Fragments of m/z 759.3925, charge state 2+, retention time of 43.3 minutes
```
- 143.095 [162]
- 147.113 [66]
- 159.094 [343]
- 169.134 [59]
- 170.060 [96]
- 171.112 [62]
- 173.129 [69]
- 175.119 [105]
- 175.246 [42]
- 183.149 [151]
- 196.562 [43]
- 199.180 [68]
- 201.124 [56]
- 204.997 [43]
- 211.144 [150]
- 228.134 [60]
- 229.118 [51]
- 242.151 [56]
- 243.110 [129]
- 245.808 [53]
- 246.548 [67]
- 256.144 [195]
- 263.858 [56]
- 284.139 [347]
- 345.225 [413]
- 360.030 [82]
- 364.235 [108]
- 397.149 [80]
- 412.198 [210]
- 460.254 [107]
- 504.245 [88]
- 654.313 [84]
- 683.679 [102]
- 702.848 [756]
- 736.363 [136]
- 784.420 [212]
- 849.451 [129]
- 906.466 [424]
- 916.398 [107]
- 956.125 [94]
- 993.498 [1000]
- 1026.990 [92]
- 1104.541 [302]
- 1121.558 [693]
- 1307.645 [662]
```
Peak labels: 159.094 imm. W | 171.112 int. GL | 175.119 y1 | 183.149 a2 | 211.144 b2 | 256.144 int. PW-CO | 284.139 int. PW | 345.225 y3 | 412.198 int. PWQ | 460.254 y4 | 654.313 y11(2+) | 702.848 y12(2+) | 736.363 y6 | 849.451 y7 | 906.466 y8 | 993.498 y9 | 1104.541 y10-NH3 | 1121.558 y10 | 1307.645 y11
Putative IDs: {"LPWQSGLFEDGLR": 0.99}
Mods: none
Monoisotopic mass: 1516.7674 Da
Error: +2.0 ppm
Bonds covered: 10 of 12
Termini: one end was not made by the enzyme
Order not fixed by the main ion series: F8-E9, G11-L12

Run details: Biological source: Arabidopsis thaliana. Enzyme: trypsin.